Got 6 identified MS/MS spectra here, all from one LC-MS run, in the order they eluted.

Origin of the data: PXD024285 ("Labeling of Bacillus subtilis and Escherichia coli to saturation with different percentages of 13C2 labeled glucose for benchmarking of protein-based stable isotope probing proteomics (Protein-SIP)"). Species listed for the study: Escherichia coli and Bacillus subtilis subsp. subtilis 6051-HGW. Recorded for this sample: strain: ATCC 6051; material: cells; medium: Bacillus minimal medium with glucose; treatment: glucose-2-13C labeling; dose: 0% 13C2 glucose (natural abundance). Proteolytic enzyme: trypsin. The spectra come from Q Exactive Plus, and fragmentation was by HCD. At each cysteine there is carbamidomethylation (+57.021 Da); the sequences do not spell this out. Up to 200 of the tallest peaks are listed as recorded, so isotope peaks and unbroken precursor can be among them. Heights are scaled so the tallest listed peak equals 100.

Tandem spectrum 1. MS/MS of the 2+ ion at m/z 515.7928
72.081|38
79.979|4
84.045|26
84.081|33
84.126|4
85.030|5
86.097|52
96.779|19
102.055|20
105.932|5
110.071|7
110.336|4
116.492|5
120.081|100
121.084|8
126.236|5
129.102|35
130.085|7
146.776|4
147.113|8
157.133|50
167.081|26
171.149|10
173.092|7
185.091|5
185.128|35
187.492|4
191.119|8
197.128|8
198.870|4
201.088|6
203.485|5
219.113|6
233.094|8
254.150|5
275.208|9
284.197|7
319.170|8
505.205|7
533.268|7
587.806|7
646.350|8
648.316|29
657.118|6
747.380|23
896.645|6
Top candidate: ALVVEAETAK
ID confidence: 0.90
Monoisotopic mass: 1029.5706 Da
Intensity explained: 53%
Explained peaks:
V immonium	72.081
E-H2O immonium	84.045
K-NH3 immonium	84.081
L/I immonium	86.097
E immonium	102.055
y1-H2O	129.102
y1-NH3	130.085
y1	147.113
a2	157.133
b2	185.128
b3	284.197
y6	648.316
y7	747.380

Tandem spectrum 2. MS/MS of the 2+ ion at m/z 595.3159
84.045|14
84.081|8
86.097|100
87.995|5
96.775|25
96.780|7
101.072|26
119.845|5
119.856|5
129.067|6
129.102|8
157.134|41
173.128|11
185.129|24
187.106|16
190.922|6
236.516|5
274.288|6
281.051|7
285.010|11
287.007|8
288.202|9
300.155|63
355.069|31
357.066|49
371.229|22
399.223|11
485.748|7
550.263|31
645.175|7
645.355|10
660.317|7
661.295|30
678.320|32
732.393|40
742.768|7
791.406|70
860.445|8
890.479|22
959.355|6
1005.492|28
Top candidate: LADVIQSGGMAK
ID confidence: 0.90
Monoisotopic mass: 1188.6173 Da
Intensity explained: 64%
Explained peaks:
Q-NH3 immonium	84.045
K-NH3 immonium	84.081
L/I immonium	86.097
Q immonium	101.072
y1-H2O	129.102
a2	157.134
b2	185.129
b3	300.155
a4	371.229
b4	399.223
y6	550.263
y7-H2O	660.317
y7-NH3	661.295
y7	678.320
y8	791.406
y9	890.479
y10	1005.492

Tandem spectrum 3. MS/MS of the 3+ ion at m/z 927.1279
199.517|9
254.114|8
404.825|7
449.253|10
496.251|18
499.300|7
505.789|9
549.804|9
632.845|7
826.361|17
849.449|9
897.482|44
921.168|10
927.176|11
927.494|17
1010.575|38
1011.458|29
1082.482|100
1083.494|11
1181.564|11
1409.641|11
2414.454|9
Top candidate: RALSAQQAALSTTANNVANANTDGYTR
ID confidence: 0.90
Monoisotopic mass: 2778.3645 Da
Intensity explained: 78%
Explained peaks:
b9 2+	449.253
y4	496.251
b5	499.300
b10 2+	505.789
y7	826.361
b17 2+	849.449
b9	897.482
b10	1010.575
y9	1011.458
y10	1082.482
y10 M+1	1083.494
y11	1181.564
y13	1409.641

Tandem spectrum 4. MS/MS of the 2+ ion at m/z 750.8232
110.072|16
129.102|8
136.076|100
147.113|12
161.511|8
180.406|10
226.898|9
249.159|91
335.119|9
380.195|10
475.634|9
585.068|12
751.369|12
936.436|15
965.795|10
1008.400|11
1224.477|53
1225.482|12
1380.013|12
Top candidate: LYSEDDMEELEK
ID confidence: 0.90
Monoisotopic mass: 1499.6338 Da
Intensity explained: 69%
Explained peaks:
y1-H2O	129.102
Y immonium	136.076
y1	147.113
a2	249.159
y8	1008.400
y10	1224.477
y10 M+1	1225.482

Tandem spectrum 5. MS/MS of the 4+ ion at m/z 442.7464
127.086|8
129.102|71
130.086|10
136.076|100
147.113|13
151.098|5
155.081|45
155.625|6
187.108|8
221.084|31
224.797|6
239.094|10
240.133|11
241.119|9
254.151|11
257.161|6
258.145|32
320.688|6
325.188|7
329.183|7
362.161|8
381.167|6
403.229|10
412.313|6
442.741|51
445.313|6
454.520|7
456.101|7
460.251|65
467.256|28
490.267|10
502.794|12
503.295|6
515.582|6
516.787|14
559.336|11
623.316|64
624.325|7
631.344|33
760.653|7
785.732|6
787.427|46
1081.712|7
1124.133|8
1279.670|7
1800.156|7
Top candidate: KIDVSKFDVIYGGAQK
ID confidence: 0.90
Monoisotopic mass: 1766.9567 Da
Intensity explained: 52%
Explained peaks:
y1-H2O	129.102
y1-NH3	130.086
Y immonium	136.076
y1	147.113
internal VS	187.108
y2-H2O	257.161
y2-NH3	258.145
y3-NH3	329.183
y4	403.229
y5	460.251
b8 2+	467.256
internal KFDV	490.267
b9 2+	516.787
y6	623.316
y6 M+1	624.325

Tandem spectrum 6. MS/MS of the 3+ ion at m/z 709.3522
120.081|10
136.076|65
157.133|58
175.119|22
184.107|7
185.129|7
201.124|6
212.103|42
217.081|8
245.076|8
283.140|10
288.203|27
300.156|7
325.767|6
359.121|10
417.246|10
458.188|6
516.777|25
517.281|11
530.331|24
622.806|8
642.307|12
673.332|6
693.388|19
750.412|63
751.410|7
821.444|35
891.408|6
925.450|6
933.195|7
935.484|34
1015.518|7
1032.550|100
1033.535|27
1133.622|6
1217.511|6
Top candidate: AIDENVTSYTPNAGYLELR
ID confidence: 0.99
Monoisotopic mass: 2125.0328 Da
Intensity explained: 88%
Explained peaks:
Y immonium	136.076
a2	157.133
y1	175.119
internal PN-CO	184.107
b2	185.129
internal VT	201.124
internal PN	212.103
internal DE-CO	217.081
internal DE	245.076
internal PNA	283.140
y2	288.203
b3	300.156
internal DEN	359.121
y3	417.246
internal DENV	458.188
y9 2+	516.777
y9 2+ M+1	517.281
y4	530.331
b6	642.307
y5	693.388
y6	750.412
y6 M+1	751.410
y7	821.444
y8	935.484
y9-NH3	1015.518
y9	1032.550